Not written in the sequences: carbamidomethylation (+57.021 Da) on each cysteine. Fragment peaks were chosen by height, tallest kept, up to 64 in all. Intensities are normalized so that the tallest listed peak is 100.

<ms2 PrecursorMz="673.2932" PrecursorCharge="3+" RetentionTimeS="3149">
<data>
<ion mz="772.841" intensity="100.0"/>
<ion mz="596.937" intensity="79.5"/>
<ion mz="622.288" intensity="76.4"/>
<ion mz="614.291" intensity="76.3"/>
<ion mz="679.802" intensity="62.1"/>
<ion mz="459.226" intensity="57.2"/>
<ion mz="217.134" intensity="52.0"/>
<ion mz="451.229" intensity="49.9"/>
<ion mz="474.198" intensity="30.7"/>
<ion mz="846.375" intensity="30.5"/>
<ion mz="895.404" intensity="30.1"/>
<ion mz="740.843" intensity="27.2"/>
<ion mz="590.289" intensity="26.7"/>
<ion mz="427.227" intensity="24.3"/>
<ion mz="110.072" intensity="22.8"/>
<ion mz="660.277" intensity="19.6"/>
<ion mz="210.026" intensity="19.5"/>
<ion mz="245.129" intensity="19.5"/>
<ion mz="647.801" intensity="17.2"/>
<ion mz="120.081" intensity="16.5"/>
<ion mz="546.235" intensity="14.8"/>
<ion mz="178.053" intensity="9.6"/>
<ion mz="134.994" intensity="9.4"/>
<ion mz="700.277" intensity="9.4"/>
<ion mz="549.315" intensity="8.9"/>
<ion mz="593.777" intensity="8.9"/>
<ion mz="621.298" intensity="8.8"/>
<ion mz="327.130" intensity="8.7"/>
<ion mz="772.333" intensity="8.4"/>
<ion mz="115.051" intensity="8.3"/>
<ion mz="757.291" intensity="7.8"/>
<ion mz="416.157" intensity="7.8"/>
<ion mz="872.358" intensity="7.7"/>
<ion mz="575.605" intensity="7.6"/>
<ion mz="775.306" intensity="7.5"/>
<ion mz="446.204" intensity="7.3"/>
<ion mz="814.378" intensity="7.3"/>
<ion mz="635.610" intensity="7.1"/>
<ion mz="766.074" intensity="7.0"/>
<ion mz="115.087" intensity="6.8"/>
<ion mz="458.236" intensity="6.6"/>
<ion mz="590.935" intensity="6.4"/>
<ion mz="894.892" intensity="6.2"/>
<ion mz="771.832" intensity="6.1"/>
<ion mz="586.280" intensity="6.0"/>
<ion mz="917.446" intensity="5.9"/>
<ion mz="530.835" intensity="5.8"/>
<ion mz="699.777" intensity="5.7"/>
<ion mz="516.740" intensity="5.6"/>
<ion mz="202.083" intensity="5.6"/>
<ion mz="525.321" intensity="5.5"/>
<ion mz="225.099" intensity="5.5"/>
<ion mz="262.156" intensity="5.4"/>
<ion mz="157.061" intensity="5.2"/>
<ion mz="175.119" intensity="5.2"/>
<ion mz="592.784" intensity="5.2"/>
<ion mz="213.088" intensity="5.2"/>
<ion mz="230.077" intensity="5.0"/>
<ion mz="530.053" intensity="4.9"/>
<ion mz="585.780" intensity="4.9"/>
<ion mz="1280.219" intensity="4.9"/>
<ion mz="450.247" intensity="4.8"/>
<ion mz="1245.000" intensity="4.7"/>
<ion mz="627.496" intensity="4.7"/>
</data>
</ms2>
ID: GGDPFWDGPGDPMRGGPM(+15.99)R (prob. 55%); else GGDPFWDGPGDPM(+15.99)RGGPMR (prob. 45%)
The site of the modification is ambiguous.
Taxon: Homo sapiens
Neutral mass: 2016.858 Da
Interpreted peaks, assuming the first:
772.841 y14^2
596.937 y16^3
622.288 y12^2
679.802 y13^2
459.226 y8^2
217.134 int PF-28
474.198 b5
846.375 y15^2
740.843 y14-64^2
590.289 y12-64^2
427.227 y8-64^2
660.277 b6
245.129 int PF
647.801 y13-64^2
120.081 imm F
546.235 int DPFW
593.777 y11^2
327.130 b4
772.333 b15^2 13C
115.051 b2
757.291 b7-18
775.306 b7
446.204 a5
814.378 y15-64^2
771.832 b15^2
917.446 y8
516.740 y9^2
202.083 a3
175.119 y1
213.088 int DP
230.077 b3

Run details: The sample originates from Homo sapiens. U2OS cells expressing lysine-deficient tagged SUMO; SUMO conjugates purified, digested, SUMO-modified peptides enriched and analysed unfractionated and in fractions by nanoLC-MS/MS on a Q Exactive HF. Sample conditions: strain: U2OS; material: cells; method: Q Exactive HF; fraction: F4. Proteolysis: trypsin. Fragmentation: HCD.